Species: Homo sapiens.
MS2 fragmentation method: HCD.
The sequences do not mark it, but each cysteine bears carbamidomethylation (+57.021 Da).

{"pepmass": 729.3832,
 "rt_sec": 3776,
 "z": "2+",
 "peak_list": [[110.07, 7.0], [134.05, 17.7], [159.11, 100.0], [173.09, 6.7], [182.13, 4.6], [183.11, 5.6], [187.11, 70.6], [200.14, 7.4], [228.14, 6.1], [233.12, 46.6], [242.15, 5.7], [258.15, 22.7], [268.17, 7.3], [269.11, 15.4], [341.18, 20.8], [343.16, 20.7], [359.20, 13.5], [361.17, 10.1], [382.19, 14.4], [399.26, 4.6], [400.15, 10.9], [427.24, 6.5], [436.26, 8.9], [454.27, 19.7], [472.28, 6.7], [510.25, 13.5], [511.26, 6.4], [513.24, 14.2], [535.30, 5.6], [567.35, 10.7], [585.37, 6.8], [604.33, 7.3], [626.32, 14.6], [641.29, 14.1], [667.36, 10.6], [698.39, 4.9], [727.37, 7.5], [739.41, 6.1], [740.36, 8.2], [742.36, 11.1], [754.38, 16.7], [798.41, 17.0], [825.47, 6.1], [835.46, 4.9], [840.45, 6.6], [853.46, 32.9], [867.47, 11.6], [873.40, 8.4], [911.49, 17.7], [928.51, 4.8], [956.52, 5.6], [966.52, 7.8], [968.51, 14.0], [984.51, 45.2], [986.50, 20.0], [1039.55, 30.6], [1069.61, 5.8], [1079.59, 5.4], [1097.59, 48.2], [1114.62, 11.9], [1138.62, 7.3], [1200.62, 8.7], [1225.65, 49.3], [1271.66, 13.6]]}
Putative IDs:
  SVATLLMHMLQVD	99%
Mods: none; Formula: C63H108N16O19S2; Protein's organism: Homo sapiens; Observed mass: 1456.752 Da; Order taken from the database: S1-V2
Matched peaks: 134.05 is y1 +D, 233.12 is y2 +V, 361.17 is y3 +Q, 742.36 is y6 +HML, 873.40 is y7 +M, 986.50 is y8 +L, 1200.62 is y10 +TL, 1271.66 is y11 +A, 187.11 is b2 +SV, 258.15 is b3 +A, 359.20 is b4 +T, 472.28 is b5 +L, 585.37 is b6 +L, 853.46 is b8 +MH, 427.24 is b8++, 984.51 is b9 +M, 1097.59 is b10 +L, 1225.65 is b11 +Q, 343.16 is y3-H2O, 341.18 is b4-H2O, 454.27 is b5-H2O, 567.35 is b6-H2O, 698.39 is b7-H2O, 835.46 is b8-H2O, 1079.59 is b10-H2O, 604.33 is b11-H2O++, 159.11 is a2, 956.52 is a9, 1069.61 is a10, 173.09 is int(AT), 200.14 is int(QV-CO), 228.14 is int(QV), 242.15 is int(LQ), 269.11 is int(MH), 382.19 is int(LMH), 399.26 is int(ATLL), 400.15 is int(MHM), 510.25 is int(HMLQ), 513.24 is int(LMHM), 110.07 is imm. H